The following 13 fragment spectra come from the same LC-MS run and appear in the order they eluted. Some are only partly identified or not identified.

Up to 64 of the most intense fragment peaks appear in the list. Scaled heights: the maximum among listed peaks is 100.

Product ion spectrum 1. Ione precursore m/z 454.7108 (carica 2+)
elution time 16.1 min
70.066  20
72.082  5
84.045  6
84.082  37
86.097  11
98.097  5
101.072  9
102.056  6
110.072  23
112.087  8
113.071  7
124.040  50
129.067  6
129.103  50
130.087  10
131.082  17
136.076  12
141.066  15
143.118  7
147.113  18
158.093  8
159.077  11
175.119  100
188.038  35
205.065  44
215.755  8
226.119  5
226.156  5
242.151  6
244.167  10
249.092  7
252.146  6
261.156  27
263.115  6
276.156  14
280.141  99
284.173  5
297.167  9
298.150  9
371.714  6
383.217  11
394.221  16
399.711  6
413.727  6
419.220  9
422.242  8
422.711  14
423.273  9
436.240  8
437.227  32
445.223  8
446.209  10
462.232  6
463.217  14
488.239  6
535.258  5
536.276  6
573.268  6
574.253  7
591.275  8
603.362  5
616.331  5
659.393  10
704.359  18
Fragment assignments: 147.113 (y1); 261.156 (y2); 463.217 (y4); 591.275 (y5); 704.359 (y6); 205.065 (b2); 446.209 (b4); 129.103 (y1-H2O); 130.087 (y1-NH3); 573.268 (y5-H2O); 574.253 (y5-NH3); 141.066 (b2-CH4SO); 422.711 (precursor-CH4SO^2+); 84.045 (imm(Q-NH3)); 84.082 (imm(K-NH3)); 86.097 (imm(L/I)); 101.072 (imm(Q))
Best hit: GM(+15.99)IQSN(+0.98)NK, probability 90%
Mods: oxidation on M2 and deamidation on N6
Chemical formula: C35H61N11O15S
Intensity explained: 31%
Backbone bonds with an ion: 5 of 7
Neutral mass: 907.407 Da

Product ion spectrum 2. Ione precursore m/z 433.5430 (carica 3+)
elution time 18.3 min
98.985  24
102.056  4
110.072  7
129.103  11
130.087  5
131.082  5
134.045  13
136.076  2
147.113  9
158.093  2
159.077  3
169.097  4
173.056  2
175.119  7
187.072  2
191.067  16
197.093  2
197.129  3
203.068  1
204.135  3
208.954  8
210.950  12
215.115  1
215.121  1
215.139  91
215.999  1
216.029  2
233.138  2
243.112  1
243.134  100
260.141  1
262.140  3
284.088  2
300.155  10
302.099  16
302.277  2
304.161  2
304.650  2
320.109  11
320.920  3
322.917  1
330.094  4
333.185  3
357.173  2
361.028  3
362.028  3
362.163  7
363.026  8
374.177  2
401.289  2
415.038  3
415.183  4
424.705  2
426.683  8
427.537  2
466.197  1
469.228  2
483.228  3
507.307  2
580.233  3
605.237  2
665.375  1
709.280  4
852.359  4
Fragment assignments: 147.113 (y1); 262.140 (y2); 304.650 (b5^2+); 362.163 (b6^2+); 852.359 (b7); 426.683 (b7^2+); 483.228 (b8^2+); 129.103 (y1-H2O); 130.087 (y1-NH3); 215.121 (y4-NH3^2+); 427.537 (precursor-NH3^3+); 102.056 (imm(E)); 110.072 (imm(H))
Best hit: HRAQDDELADK as its M+1 isotope, probability 80%
Neutral mass: 1297.607 Da (M+1 peak)

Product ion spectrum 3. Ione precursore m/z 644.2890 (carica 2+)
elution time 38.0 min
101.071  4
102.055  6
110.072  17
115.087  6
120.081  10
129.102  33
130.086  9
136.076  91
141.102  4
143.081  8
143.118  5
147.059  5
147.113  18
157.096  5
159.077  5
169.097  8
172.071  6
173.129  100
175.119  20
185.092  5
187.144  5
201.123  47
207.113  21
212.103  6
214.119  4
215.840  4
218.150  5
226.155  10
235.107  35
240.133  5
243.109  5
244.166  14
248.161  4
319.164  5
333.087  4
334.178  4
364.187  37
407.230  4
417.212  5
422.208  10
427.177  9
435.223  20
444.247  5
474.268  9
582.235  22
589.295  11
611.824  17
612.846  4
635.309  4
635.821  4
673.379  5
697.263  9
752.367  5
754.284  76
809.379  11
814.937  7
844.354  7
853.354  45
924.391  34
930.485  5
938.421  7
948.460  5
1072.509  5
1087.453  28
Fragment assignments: 147.113 (y1); 248.161 (y2); 422.208 (y3); 582.235 (y4); 697.263 (y5); 754.284 (y6); 853.354 (y7); 427.177 (y7^2+); 924.391 (y8); 1087.453 (y9); 201.123 (b2); 364.187 (b3); 435.223 (b4); 129.102 (y1-H2O); 130.086 (y1-NH3); 417.212 (b4-H2O); 173.129 (a2); 407.230 (a4); 157.096 (int. VG); 207.113 (int. YA-CO); 235.107 (int. YA); 333.087 (int. GDC(+57.02)); 334.178 (int. YAV); 136.076 (imm(Y))
Best hit: SIYAVGDC(+57.02)C(+71.04)TK, probability 90%
Mods: carbamidomethylation on C8 and propionamide on C9
Chemical formula: C53H86N14O19S2
Intensity explained: 70%
Backbone bonds with an ion: 9 of 10
Neutral mass: 1286.563 Da

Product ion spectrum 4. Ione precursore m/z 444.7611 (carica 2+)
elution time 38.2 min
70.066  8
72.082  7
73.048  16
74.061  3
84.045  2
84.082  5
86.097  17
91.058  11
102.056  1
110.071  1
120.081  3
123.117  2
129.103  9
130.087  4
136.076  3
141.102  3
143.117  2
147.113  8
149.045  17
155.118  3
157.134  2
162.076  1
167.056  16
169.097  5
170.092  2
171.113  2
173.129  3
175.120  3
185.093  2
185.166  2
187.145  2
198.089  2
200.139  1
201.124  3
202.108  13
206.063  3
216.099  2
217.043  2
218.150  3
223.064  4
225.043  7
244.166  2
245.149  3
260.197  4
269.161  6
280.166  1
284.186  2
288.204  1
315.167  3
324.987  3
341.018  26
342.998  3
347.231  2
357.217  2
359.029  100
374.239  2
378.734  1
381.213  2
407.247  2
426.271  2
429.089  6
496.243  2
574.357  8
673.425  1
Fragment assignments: 147.113 (y1); 260.197 (y2); 374.239 (y3); 244.166 (y4^2+); 574.357 (y5); 673.425 (y6); 216.099 (b3); 315.167 (b4); 129.103 (y1-H2O); 130.087 (y1-NH3); 357.217 (y3-NH3); 378.734 (y7-H2O^2+); 407.247 (y8-H2O^2+); 198.089 (b3-H2O); 72.082 (imm(V)); 74.061 (imm(T)); 84.082 (imm(K-NH3)); 86.097 (imm(L/I))
Best hit: GGTVSINIK, probability 95%
Mods: none
Chemical formula: C38H69N11O13
Intensity explained: 21%
Backbone bonds with an ion: 6 of 8
Neutral mass: 887.508 Da

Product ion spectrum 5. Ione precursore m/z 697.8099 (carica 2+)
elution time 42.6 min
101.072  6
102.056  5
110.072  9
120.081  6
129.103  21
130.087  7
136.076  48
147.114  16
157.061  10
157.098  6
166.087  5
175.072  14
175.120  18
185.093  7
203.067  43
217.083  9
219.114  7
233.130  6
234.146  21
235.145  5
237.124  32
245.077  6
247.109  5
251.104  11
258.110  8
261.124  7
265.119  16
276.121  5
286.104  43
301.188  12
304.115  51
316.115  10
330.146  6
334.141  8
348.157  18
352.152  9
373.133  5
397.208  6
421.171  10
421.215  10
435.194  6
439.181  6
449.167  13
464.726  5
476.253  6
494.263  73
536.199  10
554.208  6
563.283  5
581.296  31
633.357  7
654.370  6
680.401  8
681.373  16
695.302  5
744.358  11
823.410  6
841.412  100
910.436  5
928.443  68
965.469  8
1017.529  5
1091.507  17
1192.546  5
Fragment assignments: 147.114 (y1); 234.146 (y2); 397.208 (y3); 494.263 (y4); 581.296 (y5); 744.358 (y6); 841.412 (y7); 928.443 (y8); 464.726 (y8^2+); 1091.507 (y9); 1192.546 (y10); 203.067 (b2); 304.115 (b3); 554.208 (b5); 129.103 (y1-H2O); 130.087 (y1-NH3); 476.253 (y4-H2O); 563.283 (y5-H2O); 910.436 (y8-H2O); 286.104 (b3-H2O); 449.167 (b4-H2O); 536.199 (b5-H2O); 175.072 (a2); 276.121 (a3); 157.098 (int. SP-CO); 185.093 (int. SP); 217.083 (int. DT); 233.130 (int. PY-CO); 237.124 (int. TY-CO); 247.109 (int. TY-H2O); 251.104 (int. YS); 261.124 (int. PY); 265.119 (int. TY); 330.146 (int. YSP-H2O); 334.141 (int. TYS-H2O); 348.157 (int. YSP); 352.152 (int. TYS); 695.302 (int. PYSPYS); 136.076 (imm(Y))
Best hit: SDTYSPYSPYSK, probability 99%
Mods: none
Chemical formula: C63H87N13O23
Intensity explained: 80%
Backbone bonds with an ion: 10 of 11
Neutral mass: 1393.605 Da

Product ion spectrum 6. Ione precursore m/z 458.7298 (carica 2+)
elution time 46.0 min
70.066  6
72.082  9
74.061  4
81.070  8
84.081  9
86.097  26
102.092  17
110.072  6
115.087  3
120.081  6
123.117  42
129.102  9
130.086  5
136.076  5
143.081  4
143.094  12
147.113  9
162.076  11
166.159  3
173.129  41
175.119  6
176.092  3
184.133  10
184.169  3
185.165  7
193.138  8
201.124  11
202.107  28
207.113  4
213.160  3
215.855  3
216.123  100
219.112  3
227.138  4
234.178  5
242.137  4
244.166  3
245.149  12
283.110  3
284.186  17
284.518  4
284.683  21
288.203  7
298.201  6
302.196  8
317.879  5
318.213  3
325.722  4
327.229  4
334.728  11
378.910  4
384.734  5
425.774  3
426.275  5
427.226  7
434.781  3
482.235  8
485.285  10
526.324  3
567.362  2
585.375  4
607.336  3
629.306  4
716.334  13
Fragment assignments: 175.119 (y1); 482.235 (y4); 629.306 (y5); 716.334 (y6); 201.124 (b2); 173.129 (a2); 86.097 (imm(L/I)); 120.081 (imm(F)); 136.076 (imm(Y))
Best hit: SLSFSYGR, probability 55%
Neutral mass: 915.445 Da

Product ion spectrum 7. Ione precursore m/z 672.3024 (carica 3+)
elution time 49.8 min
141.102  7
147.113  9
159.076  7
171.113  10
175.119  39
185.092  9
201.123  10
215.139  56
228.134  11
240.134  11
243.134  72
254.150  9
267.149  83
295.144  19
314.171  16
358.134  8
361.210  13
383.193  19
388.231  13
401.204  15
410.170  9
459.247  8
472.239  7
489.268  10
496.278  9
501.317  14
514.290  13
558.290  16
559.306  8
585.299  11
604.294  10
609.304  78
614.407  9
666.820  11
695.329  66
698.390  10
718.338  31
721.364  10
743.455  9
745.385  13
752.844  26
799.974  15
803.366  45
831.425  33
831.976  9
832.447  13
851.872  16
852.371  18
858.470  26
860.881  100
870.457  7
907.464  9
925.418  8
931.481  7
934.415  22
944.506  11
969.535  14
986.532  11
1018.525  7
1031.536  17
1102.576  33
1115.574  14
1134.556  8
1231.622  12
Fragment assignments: 175.119 (y1); 459.247 (y3); 609.304 (y10^2+); 666.820 (y11^2+); 695.329 (y12^2+); 752.844 (y13^2+); 803.366 (y14^2+); 860.881 (y15^2+); 934.415 (y16^2+); 295.144 (b2); 410.170 (b3); 852.371 (b15^2+); 851.872 (y15-H2O^2+); 925.418 (y16-H2O^2+); 267.149 (a2); 201.123 (int. SI)
Best hit: FFDTDGN(+0.98)GSISREEFHR, probability 99%
Mods: deamidation on N7
Chemical formula: C87H123N25O31
Intensity explained: 44%
Backbone bonds with an ion: 10 of 16
Neutral mass: 2013.885 Da

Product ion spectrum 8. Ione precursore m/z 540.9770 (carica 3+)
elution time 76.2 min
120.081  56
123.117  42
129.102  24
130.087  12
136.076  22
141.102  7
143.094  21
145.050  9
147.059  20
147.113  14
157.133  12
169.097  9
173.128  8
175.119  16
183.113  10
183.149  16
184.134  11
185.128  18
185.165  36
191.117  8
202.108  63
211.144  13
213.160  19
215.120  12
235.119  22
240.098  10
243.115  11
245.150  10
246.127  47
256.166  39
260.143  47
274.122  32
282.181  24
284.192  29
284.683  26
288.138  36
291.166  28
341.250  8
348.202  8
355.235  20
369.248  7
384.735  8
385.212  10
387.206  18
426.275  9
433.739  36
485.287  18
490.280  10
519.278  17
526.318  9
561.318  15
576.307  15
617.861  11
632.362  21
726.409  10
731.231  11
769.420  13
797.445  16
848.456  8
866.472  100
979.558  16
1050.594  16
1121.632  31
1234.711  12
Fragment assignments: 147.113 (y1); 291.166 (y3); 519.278 (y5); 260.143 (y5^2+); 632.362 (y6); 769.420 (y7); 385.212 (y7^2+); 866.472 (y8); 433.739 (y8^2+); 979.558 (y9); 490.280 (y9^2+); 1050.594 (y10); 1121.632 (y11); 561.318 (y11^2+); 1234.711 (y12); 617.861 (y12^2+); 288.138 (b2); 387.206 (b3); 129.102 (y1-H2O); 130.087 (y1-NH3); 848.456 (y8-H2O); 256.166 (int. IAA); 282.181 (int. ALP); 348.202 (int. LPH); 355.235 (int. VIAA); 369.248 (int. IAAL)
Best hit: IC(+71.04)VIAALPHILDSGK, probability 70%
Neutral mass: 1619.909 Da

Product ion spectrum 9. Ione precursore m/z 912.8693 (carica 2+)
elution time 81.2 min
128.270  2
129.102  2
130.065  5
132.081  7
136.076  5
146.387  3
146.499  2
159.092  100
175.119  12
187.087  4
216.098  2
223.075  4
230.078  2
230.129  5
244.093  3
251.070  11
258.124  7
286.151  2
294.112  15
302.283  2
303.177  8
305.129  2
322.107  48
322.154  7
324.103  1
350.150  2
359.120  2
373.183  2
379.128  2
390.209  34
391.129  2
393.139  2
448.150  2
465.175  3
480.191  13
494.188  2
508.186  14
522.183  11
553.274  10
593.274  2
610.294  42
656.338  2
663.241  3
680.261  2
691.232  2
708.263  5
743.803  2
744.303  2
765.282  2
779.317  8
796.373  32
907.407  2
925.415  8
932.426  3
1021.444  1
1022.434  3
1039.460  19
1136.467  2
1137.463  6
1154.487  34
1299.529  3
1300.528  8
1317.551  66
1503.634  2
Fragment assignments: 175.119 (y1); 303.177 (y2); 390.209 (y3); 553.274 (y4); 610.294 (y5); 796.373 (y6); 925.415 (y7); 1039.460 (y8); 1154.487 (y9); 1317.551 (y10); 1503.634 (y11); 251.070 (b2); 322.107 (b3); 508.186 (b4); 286.151 (y2-NH3); 373.183 (y3-NH3); 593.274 (y5-NH3); 907.407 (y7-H2O); 1021.444 (y8-H2O); 1022.434 (y8-NH3); 1136.467 (y9-H2O); 1137.463 (y9-NH3); 1299.529 (y10-H2O); 1300.528 (y10-NH3); 743.803 (y11-NH3^2+); 779.317 (y12-NH3^2+); 223.075 (a2); 294.112 (a3); 480.191 (a4); 216.098 (int. SQ); 230.078 (int. DN); 230.129 (int. AW-CO); 244.093 (int. NE); 258.124 (int. AW); 322.154 (int. WY-CO); 350.150 (int. WY); 359.120 (int. DNE); 393.139 (int. YDN); 465.175 (int. WYD); 522.183 (int. YDNE); 136.076 (imm(Y)); 159.092 (imm(W)); 744.303 (y11-NH3^2+ 13C)
Best hit: C(+47.98)VAWYDNEWGYSQR, probability 85%
Mods: trioxidation on C1
Chemical formula: C80H105N21O27S
Intensity explained: 91%
Backbone bonds with an ion: 12 of 13
Neutral mass: 1823.724 Da

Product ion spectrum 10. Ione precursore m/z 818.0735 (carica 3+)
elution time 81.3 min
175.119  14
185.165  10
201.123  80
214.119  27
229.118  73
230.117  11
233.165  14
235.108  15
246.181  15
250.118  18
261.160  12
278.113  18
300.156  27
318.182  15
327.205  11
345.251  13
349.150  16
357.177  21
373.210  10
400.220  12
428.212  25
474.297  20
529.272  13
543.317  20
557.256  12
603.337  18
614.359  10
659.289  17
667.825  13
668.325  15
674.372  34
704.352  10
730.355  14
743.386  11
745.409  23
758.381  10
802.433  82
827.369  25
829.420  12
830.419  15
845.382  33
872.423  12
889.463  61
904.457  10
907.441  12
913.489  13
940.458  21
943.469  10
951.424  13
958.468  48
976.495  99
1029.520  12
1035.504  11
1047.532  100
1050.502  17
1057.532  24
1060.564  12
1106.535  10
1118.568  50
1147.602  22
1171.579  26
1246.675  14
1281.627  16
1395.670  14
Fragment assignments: 246.181 (y2); 345.251 (y3); 474.297 (y4); 603.337 (y5); 674.372 (y6); 745.409 (y7); 373.210 (y7^2+); 802.433 (y8); 889.463 (y9); 976.495 (y10); 1047.532 (y11); 1118.568 (y12); 1281.627 (y13); 1395.670 (y14); 229.118 (b2); 300.156 (b3); 357.177 (b4); 428.212 (b5); 659.289 (b7); 845.382 (b9); 958.468 (b10); 1057.532 (b11); 1171.579 (b12); 1029.520 (y11-H2O); 827.369 (b9-H2O); 940.458 (b10-H2O); 201.123 (a2); 400.220 (a5); 214.119 (int. VN); 235.108 (int. YA); 250.118 (int. NY-CO); 278.113 (int. NY); 327.205 (int. IVN); 349.150 (int. NYA)
Best hit: DLAGAGC(+71.04)SVIVNYAASSGAAEEVVK, probability 70%
Neutral mass: 2451.199 Da

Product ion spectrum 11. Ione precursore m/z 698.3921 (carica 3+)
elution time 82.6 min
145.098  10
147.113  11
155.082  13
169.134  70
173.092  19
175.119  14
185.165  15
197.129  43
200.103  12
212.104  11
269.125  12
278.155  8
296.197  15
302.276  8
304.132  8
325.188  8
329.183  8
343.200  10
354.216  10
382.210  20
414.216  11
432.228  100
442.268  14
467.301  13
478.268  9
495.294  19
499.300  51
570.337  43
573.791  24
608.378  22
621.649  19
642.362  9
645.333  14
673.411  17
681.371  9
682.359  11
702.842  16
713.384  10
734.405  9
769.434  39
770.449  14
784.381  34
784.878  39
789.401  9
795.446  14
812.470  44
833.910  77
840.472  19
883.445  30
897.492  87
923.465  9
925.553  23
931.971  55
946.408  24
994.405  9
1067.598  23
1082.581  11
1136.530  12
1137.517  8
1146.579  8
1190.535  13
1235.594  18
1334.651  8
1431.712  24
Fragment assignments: 175.119 (y1); 499.300 (y4); 570.337 (y5); 769.434 (y7); 840.472 (y8); 1067.598 (y11); 173.092 (b2); 343.200 (b4); 442.268 (b5); 713.384 (b8); 1082.581 (b12); 681.371 (y6-NH3); 155.082 (b2-H2O); 325.188 (b4-H2O); 145.098 (a2); 200.103 (int. GAA)
Best hit: TAIGVVGDLAQGLGAAQAPNLR as its M+1 isotope, probability 99%
Mods: none
Chemical formula: C90H154N28O29
Intensity explained: 22%
Backbone bonds with an ion: 11 of 21
Neutral mass: 2092.154 Da (M+1 peak)

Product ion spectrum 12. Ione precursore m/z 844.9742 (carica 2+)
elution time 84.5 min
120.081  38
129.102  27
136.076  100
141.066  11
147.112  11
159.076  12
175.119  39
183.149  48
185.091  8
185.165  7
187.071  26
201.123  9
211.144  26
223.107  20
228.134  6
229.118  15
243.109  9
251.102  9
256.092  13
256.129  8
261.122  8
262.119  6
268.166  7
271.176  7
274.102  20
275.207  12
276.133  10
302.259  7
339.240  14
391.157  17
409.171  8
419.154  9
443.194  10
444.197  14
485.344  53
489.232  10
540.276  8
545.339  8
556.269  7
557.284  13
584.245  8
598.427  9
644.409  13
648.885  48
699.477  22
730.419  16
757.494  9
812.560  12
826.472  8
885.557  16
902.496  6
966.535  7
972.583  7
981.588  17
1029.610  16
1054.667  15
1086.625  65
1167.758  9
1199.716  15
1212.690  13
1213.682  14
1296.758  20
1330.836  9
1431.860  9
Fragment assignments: 175.119 (y1); 545.339 (y5); 644.409 (y6); 757.494 (y7); 885.557 (y9); 972.583 (y10); 1029.610 (y11); 1086.625 (y12); 1199.716 (y13); 1296.758 (y14); 648.885 (y14^2+); 730.419 (y15^2+); 229.118 (b2); 489.232 (b4); 201.123 (a2); 228.134 (int. IGG); 268.166 (int. PIG); 136.076 (imm(Y))
Best hit: LDYPIGGSGAIVSALVR as its M+1 isotope, probability 99%
Mods: none
Chemical formula: C76H126N20O23
Intensity explained: 39%
Backbone bonds with an ion: 11 of 16
Neutral mass: 1687.934 Da (M+1 peak)

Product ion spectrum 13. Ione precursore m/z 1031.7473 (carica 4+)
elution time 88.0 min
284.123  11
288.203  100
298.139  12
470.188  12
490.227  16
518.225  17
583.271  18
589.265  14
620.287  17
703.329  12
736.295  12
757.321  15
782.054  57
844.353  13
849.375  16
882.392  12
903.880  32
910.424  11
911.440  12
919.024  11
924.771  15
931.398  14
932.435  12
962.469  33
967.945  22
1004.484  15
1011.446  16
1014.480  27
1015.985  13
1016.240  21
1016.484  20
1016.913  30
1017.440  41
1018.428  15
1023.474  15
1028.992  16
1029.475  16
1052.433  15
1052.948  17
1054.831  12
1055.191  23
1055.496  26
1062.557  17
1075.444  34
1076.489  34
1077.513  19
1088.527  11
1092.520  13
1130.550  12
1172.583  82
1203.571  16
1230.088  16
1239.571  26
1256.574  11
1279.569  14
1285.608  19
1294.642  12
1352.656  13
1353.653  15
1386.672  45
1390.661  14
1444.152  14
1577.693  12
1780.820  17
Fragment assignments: 288.203 (y2); 910.424 (y15^2+); 967.945 (y16^2+); 1088.527 (y18^2+); 1172.583 (y20^2+); 782.054 (y20^3+); 1230.088 (y21^2+); 1386.672 (y25^2+); 924.771 (y25^3+); 1054.831 (y28^3+); 1092.520 (y29^3+); 298.139 (b3); 518.225 (b5); 589.265 (b6); 736.295 (b7); 849.375 (b8); 962.469 (b9); 1076.489 (b10); 1239.571 (b11); 1352.656 (b12); 1780.820 (b17); 1279.569 (b35^3+); 1017.440 (y8-NH3); 1023.474 (y17-NH3^2+); 1285.608 (y22-NH3^2+); 490.227 (a5); 284.123 (int. PEG); 1353.653 (b12 13C)
Best hit: APEGYAM(+15.99)LLNYIGGAQDPAIKDLSD(+14.02)DEIVAEC(+57.02)DRDIR, probability 10% / APEGYAM(+15.99)LLNYIGGAQDPAIKDLSDD(+14.02)EIVAEC(+57.02)DRDIR, probability 10% / APEGYAM(+15.99)LLNYIGGAQDPAIKDLSDDE(+14.02)IVAEC(+57.02)DRDIR, probability 5%
Too few site-determining ions to place the modification firmly.
Neutral mass: 4122.960 Da

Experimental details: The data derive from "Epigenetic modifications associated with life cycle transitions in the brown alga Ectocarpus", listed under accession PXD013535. Species: Ectocarpus siliculosus. Experimental condition: strain: Ec32; material: histones from isolated nuclei; extract: acid-extracted histones, SDS-PAGE gel band, protease digest. The protein sample was treated with trypsin for digestion. Instrument and fragmentation method: Q Exactive HF-X, HCD.